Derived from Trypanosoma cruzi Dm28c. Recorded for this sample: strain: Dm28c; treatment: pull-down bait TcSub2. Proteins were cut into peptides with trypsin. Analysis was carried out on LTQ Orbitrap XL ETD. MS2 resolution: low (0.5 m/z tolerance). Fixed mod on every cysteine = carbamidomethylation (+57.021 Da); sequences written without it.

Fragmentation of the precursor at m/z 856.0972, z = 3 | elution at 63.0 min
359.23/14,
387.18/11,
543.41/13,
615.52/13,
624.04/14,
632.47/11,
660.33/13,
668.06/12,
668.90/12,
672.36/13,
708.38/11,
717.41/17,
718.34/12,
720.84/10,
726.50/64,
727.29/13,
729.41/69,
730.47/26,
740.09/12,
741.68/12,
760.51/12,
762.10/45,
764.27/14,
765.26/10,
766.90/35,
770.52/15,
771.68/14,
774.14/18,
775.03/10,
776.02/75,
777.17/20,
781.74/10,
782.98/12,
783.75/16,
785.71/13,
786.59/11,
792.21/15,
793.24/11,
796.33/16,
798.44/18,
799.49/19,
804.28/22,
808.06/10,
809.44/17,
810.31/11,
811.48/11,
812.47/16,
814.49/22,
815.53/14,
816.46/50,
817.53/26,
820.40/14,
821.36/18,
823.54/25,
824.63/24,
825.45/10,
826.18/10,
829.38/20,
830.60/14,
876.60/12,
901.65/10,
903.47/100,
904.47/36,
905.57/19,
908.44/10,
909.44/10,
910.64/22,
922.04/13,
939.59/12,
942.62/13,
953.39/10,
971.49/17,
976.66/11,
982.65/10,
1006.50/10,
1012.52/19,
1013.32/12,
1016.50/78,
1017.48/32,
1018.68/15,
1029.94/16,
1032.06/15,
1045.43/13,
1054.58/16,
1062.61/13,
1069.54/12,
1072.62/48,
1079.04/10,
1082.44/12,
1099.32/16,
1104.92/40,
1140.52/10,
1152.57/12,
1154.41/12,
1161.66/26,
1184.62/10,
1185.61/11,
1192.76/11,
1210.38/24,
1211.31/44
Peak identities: 903.47 y9, 1016.50 y10, 776.02 b14^2, 729.41 y7, 726.50 b13^2, 816.46 y8, 1104.92 b21^2, 904.47 y9 M+1, 766.90 b14-H2O^2, 1017.48 y10 M+1, 817.53 y8 M+1, 730.47 y7 M+1, 1012.52 b19^2 or y19^2, 359.23 y3, 543.41 y5, 672.36 y6, 976.66 y18^2
Likeliest peptide: SEVVEATDKDFDDVISSGEIALVK
Confidence in the match: confident, 99%
Molecular formula: C111H180N26O43
Theoretical neutral mass: 2565.2698 Da
Error: +0.0 ppm
Explained intensity: 36%
Backbone bonds with an ion: 9 of 23
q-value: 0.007
Observed mass: 2565.270 Da
Termini: one end was not made by the enzyme